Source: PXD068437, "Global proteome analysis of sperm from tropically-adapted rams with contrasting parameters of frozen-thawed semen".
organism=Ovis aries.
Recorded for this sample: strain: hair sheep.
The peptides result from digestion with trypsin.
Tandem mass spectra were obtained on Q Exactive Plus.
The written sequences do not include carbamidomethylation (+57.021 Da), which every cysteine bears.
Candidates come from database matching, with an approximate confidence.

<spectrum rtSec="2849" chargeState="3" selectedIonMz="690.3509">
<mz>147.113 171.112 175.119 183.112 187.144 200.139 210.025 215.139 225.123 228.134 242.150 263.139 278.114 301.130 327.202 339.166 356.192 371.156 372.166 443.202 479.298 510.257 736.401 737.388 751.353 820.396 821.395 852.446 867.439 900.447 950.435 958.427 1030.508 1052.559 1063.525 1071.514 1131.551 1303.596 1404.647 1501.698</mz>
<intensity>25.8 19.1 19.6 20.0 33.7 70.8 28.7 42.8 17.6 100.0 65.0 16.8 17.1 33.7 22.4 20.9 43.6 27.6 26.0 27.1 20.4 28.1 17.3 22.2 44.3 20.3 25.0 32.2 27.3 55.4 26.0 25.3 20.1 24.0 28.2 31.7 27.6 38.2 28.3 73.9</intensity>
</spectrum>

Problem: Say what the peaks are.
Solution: y1 (147.11), b2-NH3 (225.12), b2 (242.15), internal-NIV (327.20), b3-NH3 (339.17), b3 (356.19), internal-PTGD (371.16), y4 (479.30), y6 (736.40), y13(2+) (751.35), y7 (867.44), y8 (1030.51), y9 (1131.55), y11 (1303.60), y12 (1404.65), y13 (1501.70)

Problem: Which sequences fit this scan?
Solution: LQNIVPTGDTYMQEGFKK (0.99)